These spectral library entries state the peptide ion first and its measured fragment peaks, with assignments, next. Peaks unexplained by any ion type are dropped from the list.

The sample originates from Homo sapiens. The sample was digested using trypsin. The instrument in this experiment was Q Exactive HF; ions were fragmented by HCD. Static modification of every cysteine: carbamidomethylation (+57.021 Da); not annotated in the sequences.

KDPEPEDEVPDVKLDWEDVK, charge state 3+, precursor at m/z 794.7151
185.093 9 internal DP-CO
213.087 23 internal DP
226.119 31 b2-H2O
227.102 41 b2-NH3
228.172 12 y2-H2O
244.131 27 b2
246.182 53 y2
312.158 11 internal VPD
316.132 9 internal WE
342.131 26 internal DPE
361.212 9 y3
470.225 25 b4
516.776 9 y8^2+
566.306 22 y9^2+
568.229 9 internal PEPED
570.241 31 internal PEDEV
668.363 8 internal PDVKLD
672.343 39 y11^2+
676.331 27 y5
697.272 8 internal PEPEDE
721.890 9 y12^2+
791.350 22 y6
811.353 12 b7
886.434 17 y7-H2O
887.425 8 y7-NH3
904.444 52 y7
940.387 41 b8
956.965 52 y16^2+
1011.490 9 b17^2+
1012.478 9 y17-H2O^2+
1021.473 11 y17^2+
1032.542 27 y8
1039.459 44 b9
1070.001 29 y18^2+
1131.616 12 y9
1251.531 27 b11
1343.689 100 y11
1442.761 10 y12
P(correct): 0.99

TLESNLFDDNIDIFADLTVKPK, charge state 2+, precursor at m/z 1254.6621
187.144 47 a2
197.129 80 b2-H2O
215.140 40 b2
226.155 21 y2-H2O
244.166 73 y2
315.166 15 internal SNL
331.126 14 internal ESN
344.185 24 b3
372.262 53 y3
444.213 17 internal LESN
447.225 24 internal DIFA
471.332 15 y4
527.249 32 b5-H2O
528.231 26 b5-NH3
545.262 21 b5
572.378 33 y5
630.345 15 a6
640.332 31 b6-H2O
641.320 37 b6-NH3
658.343 48 b6
685.465 45 y6
788.388 17 b7-NH3
800.496 23 y7
871.534 30 y8
920.431 13 b8
1018.608 64 y9
1131.699 41 y10
1246.706 91 y11
1262.596 17 b11
1359.812 26 y12
1377.628 14 b12
1473.839 39 y13
1588.864 39 y14
1686.865 17 y15-NH3
1703.891 82 y15
1832.950 14 y16-H2O
1833.921 15 y16-NH3
1850.971 100 y16
1964.034 25 y17
P(correct): 0.90